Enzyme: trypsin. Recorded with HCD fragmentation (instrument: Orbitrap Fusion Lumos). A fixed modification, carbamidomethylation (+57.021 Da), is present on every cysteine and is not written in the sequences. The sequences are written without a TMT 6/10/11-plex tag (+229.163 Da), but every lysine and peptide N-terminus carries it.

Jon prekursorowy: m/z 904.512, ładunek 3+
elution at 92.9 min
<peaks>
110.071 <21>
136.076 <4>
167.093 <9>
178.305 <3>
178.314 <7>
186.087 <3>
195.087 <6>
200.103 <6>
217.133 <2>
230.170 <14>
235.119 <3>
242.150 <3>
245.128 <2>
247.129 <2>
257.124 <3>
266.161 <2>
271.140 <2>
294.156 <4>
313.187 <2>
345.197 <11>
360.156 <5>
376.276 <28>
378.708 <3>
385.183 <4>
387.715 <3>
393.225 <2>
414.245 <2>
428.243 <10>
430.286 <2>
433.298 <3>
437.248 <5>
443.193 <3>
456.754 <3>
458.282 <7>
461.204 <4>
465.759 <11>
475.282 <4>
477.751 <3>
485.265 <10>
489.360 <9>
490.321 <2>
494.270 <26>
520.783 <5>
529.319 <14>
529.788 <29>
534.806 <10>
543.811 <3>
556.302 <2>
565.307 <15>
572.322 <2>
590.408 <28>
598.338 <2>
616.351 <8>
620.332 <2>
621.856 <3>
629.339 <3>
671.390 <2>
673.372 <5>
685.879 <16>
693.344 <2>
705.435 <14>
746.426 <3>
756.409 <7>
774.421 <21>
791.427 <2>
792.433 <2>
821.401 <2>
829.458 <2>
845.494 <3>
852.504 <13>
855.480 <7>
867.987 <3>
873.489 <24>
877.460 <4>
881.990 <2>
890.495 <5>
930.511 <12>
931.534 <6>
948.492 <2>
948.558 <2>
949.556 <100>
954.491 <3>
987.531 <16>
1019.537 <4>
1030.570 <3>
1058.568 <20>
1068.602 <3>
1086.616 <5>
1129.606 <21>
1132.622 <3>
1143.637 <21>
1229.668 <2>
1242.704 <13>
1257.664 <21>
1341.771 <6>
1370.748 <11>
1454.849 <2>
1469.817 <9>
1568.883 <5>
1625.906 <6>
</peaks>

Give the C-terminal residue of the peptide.
Lysine (K).

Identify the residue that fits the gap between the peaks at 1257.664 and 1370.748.
A difference of 113.084 is observed; it matches leucine or isoleucine (L/I), residue mass 113.084.

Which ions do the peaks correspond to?
y1 +K 376.28 | y2 +I 489.36 | y3 +T 590.41 | y4 +D 705.44 | y5 +F 852.50 | y6 +P 949.56 | y6^2+ 475.28 | y7 +H 1086.62 | y7^2+ 543.81 | y8 +G 1143.64 | y8^2+ 572.32 | y9 +V 1242.70 | y9^2+ 621.86 | y10 +V 1341.77 | y10^2+ 671.39 | y11 +L 1454.85 | b1 +D 345.20 | b2 +L 458.28 | b3 +A 529.32 | b4 +S 616.35 | b5 +G 673.37 | b6 +T 774.42 | b7 +V 873.49 | b8 +G 930.51 | b9 +G 987.53 | b10 +A 1058.57 | b11 +A 1129.61 | b12 +Q 1257.66 | b13 +L 1370.75 | b14 +V 1469.82 | b15 +V 1568.88 | b16 +G 1625.91 | b17^2+ +H 881.99 | y7-18 1068.60 | y7-18^2+ 534.81 | b4-18 598.34 | b6-18 756.41 | b7-18 855.48 | a2 430.29 | a6 746.43 | a7 845.49 | a10 1030.57 | a12 1229.67 | int GH-28 167.09 | int GGA 186.09 | int GH 195.09 | int AQ 200.10 | int PF-28 217.13 | int HP 235.12 | int QL 242.15 | int PF 245.13 | int GGAA 257.12 | int AAQ 271.14 | int VGH 294.16 | int AQL 313.19 | int PFD 360.16 | int VVGH 393.23 | int PFDT 461.20 | imm(H) 110.07 | whole tag 230.17

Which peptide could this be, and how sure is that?
1. DLASGTVGGAAQLVVGHPFDTIK (99%)

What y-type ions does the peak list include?
y1, y2, y3, y4, y5, y6, y7, y8, y9, y10 and y11.

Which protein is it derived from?
Mitochondrial carnitine/acylcarnitine carrier-like protein (BOU, Q93XM7), residues 7 to 29 (shared; other genes: 2).